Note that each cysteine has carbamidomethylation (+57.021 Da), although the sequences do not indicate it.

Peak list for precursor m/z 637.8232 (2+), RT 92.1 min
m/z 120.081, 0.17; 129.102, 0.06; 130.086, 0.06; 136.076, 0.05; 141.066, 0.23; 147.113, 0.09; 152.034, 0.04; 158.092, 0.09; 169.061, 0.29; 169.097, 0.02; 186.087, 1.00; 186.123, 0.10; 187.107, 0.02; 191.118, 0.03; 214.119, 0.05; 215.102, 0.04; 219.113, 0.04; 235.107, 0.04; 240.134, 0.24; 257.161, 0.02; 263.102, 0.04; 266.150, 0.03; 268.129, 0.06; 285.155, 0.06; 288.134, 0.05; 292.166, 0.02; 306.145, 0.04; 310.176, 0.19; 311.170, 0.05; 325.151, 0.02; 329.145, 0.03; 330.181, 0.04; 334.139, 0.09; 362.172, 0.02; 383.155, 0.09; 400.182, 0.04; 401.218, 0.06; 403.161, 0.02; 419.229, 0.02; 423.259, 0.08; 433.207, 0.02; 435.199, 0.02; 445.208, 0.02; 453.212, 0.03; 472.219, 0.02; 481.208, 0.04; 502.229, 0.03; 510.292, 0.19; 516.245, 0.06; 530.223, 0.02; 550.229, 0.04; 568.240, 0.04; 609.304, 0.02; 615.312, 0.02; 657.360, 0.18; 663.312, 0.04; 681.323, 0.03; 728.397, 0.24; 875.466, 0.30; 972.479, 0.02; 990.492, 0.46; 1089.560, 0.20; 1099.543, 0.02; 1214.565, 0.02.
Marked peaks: 147.113 [y1 +K], 310.176 [y2 +Y], 423.259 [y3 +L], 510.292 [y4 +S], 657.360 [y5 +F], 728.397 [y6 +A], 875.466 [y7 +F], 990.492 [y8 +D], 1089.560 [y9 +V], 186.087 [b2 +AN], 285.155 [b3 +V], 400.182 [b4 +D], 129.102 [y1-H2O], 130.086 [y1-NH3], 292.166 [y2-H2O], 972.479 [y8-H2O], 169.061 [b2-NH3], 268.129 [b3-NH3], 383.155 [b4-NH3], 530.223 [b5-NH3], 158.092 [a2], 257.161 [a3], 186.123 [int NV-CO], 187.107 [int VD-CO], 191.118 [int FA-CO], 214.119 [int NV], 215.102 [int VD], 219.113 [int FA], 235.107 [int FS], 263.102 [int DF], 288.134 [int AFS-H2O], 306.145 [int AFS], 329.145 [int NVD], 334.139 [int DFA], 362.172 [int VDF], 419.229 [int AFSL], 433.207 [int VDFA], 453.212 [int FAFS], 481.208 [int DFAF], 120.081 [immonium F], 136.076 [immonium Y]
Proposed sequence: ANVDFAFSLYK
Conf.: confident
PTMs: none | Precursor error: -1.9 ppm | Precursor neutral mass: 1273.632 Da | Order taken from the database: A1-N2

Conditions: The material is from Homo sapiens. Sample details: extract: depleted plasma, basic reversed-phase peptide fraction; fraction: 5. Fragment ions were generated by HCD.